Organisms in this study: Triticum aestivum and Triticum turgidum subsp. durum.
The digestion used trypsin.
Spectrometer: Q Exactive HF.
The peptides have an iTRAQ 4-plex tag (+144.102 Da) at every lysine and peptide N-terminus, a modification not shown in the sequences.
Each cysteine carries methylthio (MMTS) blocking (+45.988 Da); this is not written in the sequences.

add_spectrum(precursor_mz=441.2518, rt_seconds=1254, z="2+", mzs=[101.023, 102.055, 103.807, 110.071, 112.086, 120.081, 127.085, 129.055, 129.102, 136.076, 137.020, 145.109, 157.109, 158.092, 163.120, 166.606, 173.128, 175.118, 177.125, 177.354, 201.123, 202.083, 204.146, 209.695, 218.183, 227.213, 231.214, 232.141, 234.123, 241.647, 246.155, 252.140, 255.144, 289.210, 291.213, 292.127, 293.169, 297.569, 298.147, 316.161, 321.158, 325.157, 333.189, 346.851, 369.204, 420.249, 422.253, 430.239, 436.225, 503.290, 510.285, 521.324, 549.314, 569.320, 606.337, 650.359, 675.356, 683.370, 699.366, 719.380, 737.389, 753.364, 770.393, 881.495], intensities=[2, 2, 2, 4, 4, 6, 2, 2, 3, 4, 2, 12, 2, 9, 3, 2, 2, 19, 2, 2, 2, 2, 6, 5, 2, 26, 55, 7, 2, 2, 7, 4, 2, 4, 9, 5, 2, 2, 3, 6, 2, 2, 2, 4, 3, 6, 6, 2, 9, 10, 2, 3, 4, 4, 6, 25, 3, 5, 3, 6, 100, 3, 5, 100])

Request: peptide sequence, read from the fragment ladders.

The precursor ion at m/z 441.2518 carries charge 2+, so its neutral mass is 880.489 Da.

We read the y series from the C-terminus, starting from water plus a proton (19.018):
y1 175.118: +156.100 = R
y3 333.189: +158.071 = possibly A + S, or G + T
y5 503.290: +170.101 = possibly A + V, or G + L/I
y6 650.359: +147.069 = F
MH+ exceeds the last y ion by 231.14, corresponding to S with the terminal +144.10

For the b series, read from the N-terminus and start from a proton (1.007):
b1 232.141: +231.134 = S with the terminal +144.10
b3 436.225: +204.084 = possibly F + G
b4 549.314: +113.089 = L/I
b5 606.337: +57.023 = G
MH+ minus water minus the last b ion: 257.15 = possibly R + T

The complement of y 503.290 lies 57.01 from b 436.225: G
The complement of y 175.118 lies 101.05 from b 606.337: T

Result: SFGLGTR, 880.489 Da (calculated). Caveat: nothing in these steps tells L from I.

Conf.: 0.95
Marked peaks: 175.118 y1 +R, 333.189 y3 +GT, 503.290 y5 +GL, 650.359 y6 +F, 232.141 b1 +S, 436.225 b3 +FG, 549.314 b4 +L, 606.337 b5 +G, 157.109 y1-H2O, 158.092 y1-NH3, 316.161 y3-NH3, 204.146 a1, 881.495 p, 112.086 immonium R-NH3, 120.081 immonium F, 145.109 whole tag